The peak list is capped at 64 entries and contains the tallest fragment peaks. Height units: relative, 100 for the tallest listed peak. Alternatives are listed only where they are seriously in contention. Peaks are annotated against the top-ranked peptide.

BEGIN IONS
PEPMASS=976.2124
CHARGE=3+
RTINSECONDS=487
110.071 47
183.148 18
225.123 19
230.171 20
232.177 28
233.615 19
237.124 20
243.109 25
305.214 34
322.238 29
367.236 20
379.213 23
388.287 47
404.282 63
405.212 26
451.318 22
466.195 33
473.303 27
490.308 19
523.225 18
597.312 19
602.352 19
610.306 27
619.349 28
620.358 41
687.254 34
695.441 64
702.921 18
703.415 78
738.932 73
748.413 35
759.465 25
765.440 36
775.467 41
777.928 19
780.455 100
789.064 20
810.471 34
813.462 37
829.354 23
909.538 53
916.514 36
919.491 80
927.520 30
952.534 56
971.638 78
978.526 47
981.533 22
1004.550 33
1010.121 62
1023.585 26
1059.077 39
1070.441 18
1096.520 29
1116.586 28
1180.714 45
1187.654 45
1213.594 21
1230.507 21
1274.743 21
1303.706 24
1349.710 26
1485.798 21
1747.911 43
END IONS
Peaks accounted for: 451.318: y1 +K(tmtpro) | 695.441: y3 +ML | 810.471: y4 +D | 909.538: y5 +V | 1023.585: y6 +N | 1349.710: y8 +YY | 404.282: b1 +(tmtpro)-V | 620.358: b3 +SE | 748.413: b4 +Q | 1180.714: b5 +K(tmtpro) | 703.415: b7 2+ +PQ | 738.932: b8 2+ +A | 952.534: b11 2+ +TYY | 1059.077: b13 2+ +NV | 1116.586: b14 2+ +D | 473.303: b2-H2O | 602.352: b3-H2O | 780.455: b9-H2O 2+ | 305.214: intact tag
Shortlist:
1. (tmtpro)-VSEQK(tmtpro)PQATYYNVDMLK(tmtpro)	confident
Modified residues: a TMTpro tag on the N-terminus, a TMTpro tag on K5 and a TMTpro tag on K17 | Formula: C113[13C]21H215N25[15N]6O38S | Monoisotopic mass: 2925.6092 Da | Bonds covered: 12 of 16 | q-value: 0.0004 | Source protein: SH3-containing GRB2-like protein 3-interacting protein 1 (SGIP1, Q9BQI5)

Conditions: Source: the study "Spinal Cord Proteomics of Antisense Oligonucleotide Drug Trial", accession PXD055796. This one is from Homo sapiens. Sample conditions: run type: fraction series; material: spinal cord tissue; extract: high-pH reversed-phase peptide fraction; fraction: 05. Protein cleavage by trypsin. Mass spectrometer: Orbitrap Astral. Fragmentation method: HCD.